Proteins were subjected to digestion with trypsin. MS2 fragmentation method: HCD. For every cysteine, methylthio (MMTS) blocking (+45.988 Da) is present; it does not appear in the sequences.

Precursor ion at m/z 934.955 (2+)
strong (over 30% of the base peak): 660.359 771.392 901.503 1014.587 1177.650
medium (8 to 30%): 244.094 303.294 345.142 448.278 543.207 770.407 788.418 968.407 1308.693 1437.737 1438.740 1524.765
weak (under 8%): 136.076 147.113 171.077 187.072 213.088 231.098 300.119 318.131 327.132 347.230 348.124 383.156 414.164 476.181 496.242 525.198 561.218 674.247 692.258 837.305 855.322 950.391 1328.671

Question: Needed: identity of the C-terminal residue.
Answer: The residue is lysine (K).

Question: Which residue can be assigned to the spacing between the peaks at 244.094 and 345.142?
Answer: They sit 101.048 apart, and that matches threonine (T) (residue mass 101.048).

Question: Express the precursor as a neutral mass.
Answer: Taking the proton mass 1.00728 off the m/z and then multiplying by 2 gives 1867.895 Da.

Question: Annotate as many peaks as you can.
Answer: {"y1 +K": 147.113, "y3 +SI": 347.230, "y4 +T": 448.278, "y6 +PD": 660.359, "y7 +Q": 788.418, "y8 +I": 901.503, "y9 +L": 1014.587, "y10 +Y": 1177.650, "y11 +M": 1308.693, "y12 +E": 1437.737, "y13 +S": 1524.765, "b3 +GGE": 244.094, "b4 +T": 345.142, "b6 +SE": 561.218, "b7 +M": 692.258, "b8 +Y": 855.322, "b9 +L": 968.407, "y7-H2O": 770.407, "y7-NH3": 771.392, "b4-H2O": 327.132, "b5-H2O": 414.164, "b6-H2O": 543.207, "b7-H2O": 674.247, "b8-H2O": 837.305, "b9-H2O": 950.391, "int. GE": 187.072, "int. PD": 213.088, "int. ET": 231.098, "int. ETS-H2O": 300.119, "int. ETS": 318.131, "int. SEM": 348.124, "imm(Y)": 136.076, "y12 isotope": 1438.740}

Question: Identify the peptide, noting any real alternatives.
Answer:
1. GGETSEMYLIQPDTSIK | near certain

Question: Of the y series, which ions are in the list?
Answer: y1, y3, y4, y6, y7, y8, y9, y10, y11, y12 and y13.

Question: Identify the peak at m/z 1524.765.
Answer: What appears at m/z 1524.765 is y13, namely the last 13 residues (SEMYLIQPDTSIK), charge 1+.

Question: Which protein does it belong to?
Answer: Fibrinogen beta chain (Fgb, Q8K0E8), residues 238 to 254.